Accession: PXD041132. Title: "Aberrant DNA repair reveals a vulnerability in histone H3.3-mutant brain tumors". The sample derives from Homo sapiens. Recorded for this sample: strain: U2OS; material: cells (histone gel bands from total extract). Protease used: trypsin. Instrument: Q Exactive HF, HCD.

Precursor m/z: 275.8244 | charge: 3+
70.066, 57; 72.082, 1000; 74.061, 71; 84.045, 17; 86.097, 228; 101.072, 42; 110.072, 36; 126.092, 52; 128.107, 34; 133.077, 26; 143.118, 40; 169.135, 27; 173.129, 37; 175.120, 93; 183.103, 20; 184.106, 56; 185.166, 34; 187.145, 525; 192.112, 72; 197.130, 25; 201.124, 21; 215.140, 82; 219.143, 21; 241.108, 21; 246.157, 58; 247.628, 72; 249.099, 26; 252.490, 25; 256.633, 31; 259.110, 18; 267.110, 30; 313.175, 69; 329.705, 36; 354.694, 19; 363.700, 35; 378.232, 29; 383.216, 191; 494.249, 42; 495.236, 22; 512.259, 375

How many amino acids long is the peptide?
Its length is 7 residues.

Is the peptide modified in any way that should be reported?
Modifications to report: none.

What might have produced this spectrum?
#1 VTIEHAR (prob. 0.99)

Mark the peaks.
- immonium V, 72.082
- immonium T, 74.061
- immonium E-H2O, 84.045
- immonium L/I, 86.097
- immonium H, 110.072
- a2, 173.129
- y1, 175.120
- internal TI-CO, 187.145
- y3++, 192.112
- internal TI-H2O, 197.130
- b2, 201.124
- internal TI, 215.140
- y2, 246.157
- y4-H2O++, 247.628
- internal EH-H2O, 249.099
- y4++, 256.633
- internal EH, 267.110
- y5++, 313.175
- y6-H2O++, 354.694
- y6++, 363.700
- y3, 383.216
- y4-H2O, 494.249
- y4-NH3, 495.236
- y4, 512.259

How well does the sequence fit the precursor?
The m/z should be 275.8241 in theory, so the error is +1.1 ppm.

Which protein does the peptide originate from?
Serine/arginine-rich splicing factor 5 (SRSF5, Q13243), residues 67 to 73.

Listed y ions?
y1, y2, y3, y4, y5 and y6.

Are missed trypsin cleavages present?
There are none.